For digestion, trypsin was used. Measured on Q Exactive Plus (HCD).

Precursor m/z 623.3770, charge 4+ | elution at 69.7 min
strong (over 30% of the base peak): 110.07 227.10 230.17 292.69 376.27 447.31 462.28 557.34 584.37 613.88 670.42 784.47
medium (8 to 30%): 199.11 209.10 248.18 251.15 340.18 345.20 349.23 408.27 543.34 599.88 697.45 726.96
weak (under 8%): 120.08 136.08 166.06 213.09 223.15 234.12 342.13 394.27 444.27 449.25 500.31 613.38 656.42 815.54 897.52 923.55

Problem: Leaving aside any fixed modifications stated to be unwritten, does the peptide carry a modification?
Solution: Modified: yes (a TMT 6/10/11-plex tag on the N-terminus, a TMT 6/10/11-plex tag on K3 and a TMT 6/10/11-plex tag on K16).

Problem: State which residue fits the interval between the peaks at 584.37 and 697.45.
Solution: Gap 113.08: leucine or isoleucine (L/I), residue mass 113.08.

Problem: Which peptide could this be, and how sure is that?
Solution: [TMT6plex]-DLK[TMT6plex]PSNILLDPELHAK[TMT6plex] (0.99)

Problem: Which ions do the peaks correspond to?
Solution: 376.27 = y(1)+, 447.31 = y(2)+, 584.37 = y(3)+, 292.69 = y(3)++, 697.45 = y(4)+, 349.23 = y(4)++, 923.55 = y(6)+, 462.28 = y(6)++, 345.20 = b(1)+, 815.54 = b(3)+, 408.27 = b(3)++, 500.31 = b(5)++, 557.34 = b(6)++, 613.88 = b(7)++, 670.42 = b(8)++, 726.96 = b(9)++, 784.47 = b(10)++, 897.52 = b(12)++, 199.11 = int PE-CO, 209.10 = int HA, 213.09 = int DP, 223.15 = int LH-CO, 227.10 = int PE, 251.15 = int LH, 340.18 = int PEL, 342.13 = int DPE, 110.07 = Imm-H, 230.17 = cleaved tag

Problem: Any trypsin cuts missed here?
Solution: No missed cleavages.

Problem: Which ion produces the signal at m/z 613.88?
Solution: The ion b(7)++ accounts for m/z 613.88: the first 7 residues (DLKPSNI), charge 2+.